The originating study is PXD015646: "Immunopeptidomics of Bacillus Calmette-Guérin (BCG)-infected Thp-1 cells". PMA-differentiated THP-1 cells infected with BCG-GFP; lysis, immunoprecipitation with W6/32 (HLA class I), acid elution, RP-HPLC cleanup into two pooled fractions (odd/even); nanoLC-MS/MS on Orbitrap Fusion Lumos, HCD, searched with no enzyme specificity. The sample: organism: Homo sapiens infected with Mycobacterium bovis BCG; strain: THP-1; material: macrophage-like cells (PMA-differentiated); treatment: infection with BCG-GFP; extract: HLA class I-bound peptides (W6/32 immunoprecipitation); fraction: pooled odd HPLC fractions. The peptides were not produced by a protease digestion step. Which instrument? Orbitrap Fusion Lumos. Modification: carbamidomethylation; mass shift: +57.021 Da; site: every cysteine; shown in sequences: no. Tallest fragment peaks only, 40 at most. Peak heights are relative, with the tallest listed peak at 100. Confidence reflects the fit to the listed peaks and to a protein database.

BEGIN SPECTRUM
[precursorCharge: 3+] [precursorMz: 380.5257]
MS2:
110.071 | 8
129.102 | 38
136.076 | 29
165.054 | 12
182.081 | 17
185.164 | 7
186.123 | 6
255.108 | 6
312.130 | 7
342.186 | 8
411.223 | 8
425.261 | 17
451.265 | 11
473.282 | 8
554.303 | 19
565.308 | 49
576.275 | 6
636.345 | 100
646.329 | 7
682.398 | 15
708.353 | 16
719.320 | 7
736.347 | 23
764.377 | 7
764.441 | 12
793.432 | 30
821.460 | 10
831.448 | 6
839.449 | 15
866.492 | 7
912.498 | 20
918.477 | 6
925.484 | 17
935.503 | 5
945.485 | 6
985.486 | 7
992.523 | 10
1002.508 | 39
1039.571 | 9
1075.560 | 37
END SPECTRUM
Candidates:
1) M(ox)GNGKANRLY (99%)
PTMs: oxidation on M1; Formula: C47H78N16O15S; Intensity explained: 40%; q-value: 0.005; Protein match: Stromal membrane-associated protein 2 (SMAP2, Q8WU79); Position in protein: 84-93
Annotation: {"imm(Y)": 136.076, "y1": 182.081, "b3-CH4SO": 255.108, "b4-CH4SO": 312.130, "internal-ANR": 342.186, "y3": 451.265, "y4": 565.308, "y5": 636.345, "y6": 764.441, "y7": 821.460, "y8-NH3": 918.477, "y8": 935.503, "y9": 992.523}